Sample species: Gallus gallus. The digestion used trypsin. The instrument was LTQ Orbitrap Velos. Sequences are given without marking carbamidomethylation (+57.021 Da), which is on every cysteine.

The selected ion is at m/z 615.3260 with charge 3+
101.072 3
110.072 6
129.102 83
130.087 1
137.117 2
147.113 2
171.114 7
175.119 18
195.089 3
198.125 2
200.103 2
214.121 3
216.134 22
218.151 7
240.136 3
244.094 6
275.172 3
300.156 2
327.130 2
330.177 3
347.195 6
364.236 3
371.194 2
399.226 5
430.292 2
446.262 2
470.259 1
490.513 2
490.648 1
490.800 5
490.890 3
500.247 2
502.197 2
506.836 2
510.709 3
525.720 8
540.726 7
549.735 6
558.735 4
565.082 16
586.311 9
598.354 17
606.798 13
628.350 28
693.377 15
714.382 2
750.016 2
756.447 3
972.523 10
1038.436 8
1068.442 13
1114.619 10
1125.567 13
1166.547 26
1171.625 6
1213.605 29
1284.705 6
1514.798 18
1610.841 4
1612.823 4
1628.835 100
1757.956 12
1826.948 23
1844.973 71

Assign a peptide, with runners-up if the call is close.
SKNETIAQSEKPNNKR, high

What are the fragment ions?
175.119 y1, 628.350 y5, 756.447 y6, 972.523 y8, 1171.625 y10, 586.311 y10²⁺, 1284.705 y11, 693.377 y12²⁺, 1514.798 y13, 1628.835 y14, 216.134 b2, 330.177 b3, 198.125 b2-H2O, 101.072 immonium Q

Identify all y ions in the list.
y1, y5, y6, y8, y10, y11, y12, y13 and y14.

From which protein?
Inhibitor of growth protein (ING1, A0A1D5PZI6), residues 136 to 151.

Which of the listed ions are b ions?
b2 and b3.